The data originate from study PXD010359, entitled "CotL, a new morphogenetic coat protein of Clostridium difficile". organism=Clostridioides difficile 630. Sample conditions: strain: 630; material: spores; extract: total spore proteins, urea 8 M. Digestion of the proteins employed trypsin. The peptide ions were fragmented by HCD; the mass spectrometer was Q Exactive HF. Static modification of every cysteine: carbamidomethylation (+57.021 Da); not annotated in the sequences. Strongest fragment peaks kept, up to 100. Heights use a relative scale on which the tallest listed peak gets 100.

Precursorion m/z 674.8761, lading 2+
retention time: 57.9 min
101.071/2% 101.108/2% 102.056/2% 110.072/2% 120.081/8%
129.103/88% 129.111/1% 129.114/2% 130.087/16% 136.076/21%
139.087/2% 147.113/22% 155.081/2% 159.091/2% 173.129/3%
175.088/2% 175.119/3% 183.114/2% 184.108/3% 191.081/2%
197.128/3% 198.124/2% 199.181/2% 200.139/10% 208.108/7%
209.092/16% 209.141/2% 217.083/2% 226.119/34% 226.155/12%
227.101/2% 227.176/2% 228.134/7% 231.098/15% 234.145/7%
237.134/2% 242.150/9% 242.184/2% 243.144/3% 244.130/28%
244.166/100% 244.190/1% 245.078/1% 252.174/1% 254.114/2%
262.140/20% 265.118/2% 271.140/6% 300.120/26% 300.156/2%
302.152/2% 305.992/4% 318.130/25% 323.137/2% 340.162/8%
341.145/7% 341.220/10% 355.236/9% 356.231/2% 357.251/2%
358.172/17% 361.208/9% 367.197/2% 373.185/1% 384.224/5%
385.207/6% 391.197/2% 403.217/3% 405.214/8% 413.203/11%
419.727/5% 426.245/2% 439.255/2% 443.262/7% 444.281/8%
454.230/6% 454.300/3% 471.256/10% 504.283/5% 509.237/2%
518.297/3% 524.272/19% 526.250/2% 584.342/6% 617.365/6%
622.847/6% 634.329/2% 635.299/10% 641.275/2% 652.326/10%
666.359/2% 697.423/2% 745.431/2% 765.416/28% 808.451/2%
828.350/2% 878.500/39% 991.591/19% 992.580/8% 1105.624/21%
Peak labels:
147.113	y1 +K
262.140	y2 +D
361.208	y3 +V
524.272	y4 +Y
652.326	y5 +Q
765.416	y6 +I
878.500	y7 +I
991.591	y8 +I
1105.624	y9 +N
617.365	y10^2 +K
244.130	b2 +DK
358.172	b3 +N
471.256	b4 +I
584.342	b5 +I
697.423	b6 +I
129.103	y1-H2O
130.087	y1-NH3
635.299	y5-NH3
226.119	b2-H2O
227.101	b2-NH3
340.162	b3-H2O
341.145	b3-NH3
454.230	b4-NH3
808.451	b7-NH3
443.262	a4
666.359	p-NH3^2
199.181	internal II-CO
200.139	internal NI-CO
227.176	internal II
228.134	internal NI
242.150	internal IQ
243.144	internal KN
341.220	internal NII
355.236	internal IIQ
356.231	internal KNI
391.197	internal QYV
405.214	internal IQY
454.300	internal NIII
504.283	internal IQYV
518.297	internal IIQY
101.071	immonium Q
101.108	immonium K
136.076	immonium Y
Sequence: DKNIIIQYVDK 99%
PTMs: none
Formula: C61H101N15O19
Explained intensity: 61%
Bond coverage: 10 of 10
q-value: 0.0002
Source protein: tRNA/rRNA methyltransferase, TrmH family, group3 (CD630_00550, Q18CE0)
Residues: 46-56
Protein's organism: Clostridioides difficile
Stretches of unproven order: none